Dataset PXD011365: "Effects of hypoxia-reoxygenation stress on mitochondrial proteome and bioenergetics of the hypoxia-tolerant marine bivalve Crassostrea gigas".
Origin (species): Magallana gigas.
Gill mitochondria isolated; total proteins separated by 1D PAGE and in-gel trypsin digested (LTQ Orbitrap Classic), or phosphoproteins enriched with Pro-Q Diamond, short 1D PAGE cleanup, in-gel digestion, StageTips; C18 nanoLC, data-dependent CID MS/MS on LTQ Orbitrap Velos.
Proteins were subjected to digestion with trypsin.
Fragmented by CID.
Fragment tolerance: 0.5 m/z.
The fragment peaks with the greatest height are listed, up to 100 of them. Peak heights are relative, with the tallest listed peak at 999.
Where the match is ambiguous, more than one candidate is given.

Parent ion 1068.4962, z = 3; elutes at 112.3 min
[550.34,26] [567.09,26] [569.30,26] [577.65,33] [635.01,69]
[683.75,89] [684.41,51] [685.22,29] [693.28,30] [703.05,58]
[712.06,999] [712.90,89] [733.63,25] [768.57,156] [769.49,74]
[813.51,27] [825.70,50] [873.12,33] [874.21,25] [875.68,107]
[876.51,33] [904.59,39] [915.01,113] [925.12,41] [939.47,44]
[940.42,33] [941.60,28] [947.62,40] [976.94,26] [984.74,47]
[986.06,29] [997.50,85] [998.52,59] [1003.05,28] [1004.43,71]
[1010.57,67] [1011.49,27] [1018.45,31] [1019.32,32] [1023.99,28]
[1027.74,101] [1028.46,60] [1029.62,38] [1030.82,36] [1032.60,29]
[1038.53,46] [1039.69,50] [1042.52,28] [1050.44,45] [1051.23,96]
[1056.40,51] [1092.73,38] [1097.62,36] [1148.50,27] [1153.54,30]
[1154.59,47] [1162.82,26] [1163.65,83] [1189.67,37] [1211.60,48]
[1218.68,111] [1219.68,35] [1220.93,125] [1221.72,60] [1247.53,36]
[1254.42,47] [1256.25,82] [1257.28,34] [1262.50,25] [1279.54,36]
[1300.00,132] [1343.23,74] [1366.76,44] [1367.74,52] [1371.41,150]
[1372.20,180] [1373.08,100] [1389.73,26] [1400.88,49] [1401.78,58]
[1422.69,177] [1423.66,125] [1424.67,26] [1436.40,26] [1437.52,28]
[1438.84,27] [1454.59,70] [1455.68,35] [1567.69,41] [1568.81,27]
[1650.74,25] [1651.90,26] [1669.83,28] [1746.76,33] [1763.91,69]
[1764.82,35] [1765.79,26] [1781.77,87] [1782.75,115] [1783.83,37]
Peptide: SSTQDSSADSC[Carbamidomethyl]QTVTLIPGDGVGPELMHSVK 99%
Explained intensity: 40%
Cleavages seen: 11 of 30
Precursor neutral mass: 3202.467 Da
Termini: one end was not made by the enzyme
Peak identities: b(7) 693.28, y(14)^2 712.06, y(15)^2 768.57, y(17)^2 875.68, y(18)^2 925.12, y(9) 997.50, y(9) iso1 998.52, y(11) 1153.54, y(23)^2 1220.93, b(12) 1254.42, y(24)^2 1256.25, y(25)^2 1300.00, y(26)^2 1343.23, y(14) 1422.69, y(14) iso1 1423.66, b(14) 1454.59, b(14) iso1 1455.68, b(17) 1781.77, b(17) iso1 1782.75